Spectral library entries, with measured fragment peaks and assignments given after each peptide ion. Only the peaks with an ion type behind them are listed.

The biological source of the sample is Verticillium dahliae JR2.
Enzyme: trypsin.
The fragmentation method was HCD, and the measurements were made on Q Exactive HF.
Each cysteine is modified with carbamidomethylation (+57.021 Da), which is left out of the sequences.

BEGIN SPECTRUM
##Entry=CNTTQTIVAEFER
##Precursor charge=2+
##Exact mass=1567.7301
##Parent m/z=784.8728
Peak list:
964.511 = 100 y8
1092.567 = 78 y9
750.379 = 78 y6
1193.616 = 74 y10
651.309 = 66 y5
275.082 = 61 b2
863.463 = 51 y7
1294.664 = 50 y11
376.129 = 32 b3
451.232 = 31 y3
175.120 = 25 y1
258.054 = 25 b2-NH3
133.043 = 24 a1
459.168 = 21 b4-H2O
358.117 = 17 b3-H2O
580.273 = 15 y4
359.103 = 14 b3-NH3
1074.554 = 7 y9-H2O
304.162 = 6 y2
1277.630 = 6 y11-NH3
216.099 = 5 internal NT
1175.600 = 4 y10-H2O
230.114 = 4 internal TQ
257.068 = 4 b2-H2O
688.275 = 4 b6-H2O
END SPECTRUM
Assignment confidence: 0.99

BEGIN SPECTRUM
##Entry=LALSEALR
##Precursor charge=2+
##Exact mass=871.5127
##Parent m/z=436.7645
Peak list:
86.097 = 100 imm(L/I)
575.316 = 47 y5
157.134 = 46 a2
185.129 = 44 b2
688.400 = 44 y6
759.438 = 19 y7
175.120 = 15 y1
488.282 = 14 y4
359.240 = 12 y3
217.082 = 5 internal SE
201.124 = 5 internal LS
173.129 = 5 internal LS-CO
288.120 = 3 internal SEA
271.177 = 2 y2-NH3
288.204 = 2 y2
102.056 = 2 imm(E)
84.045 = 2 imm(E-H2O)
158.091 = 1 y1-NH3
401.202 = 1 internal ALSE
END SPECTRUM
Assignment confidence: 0.99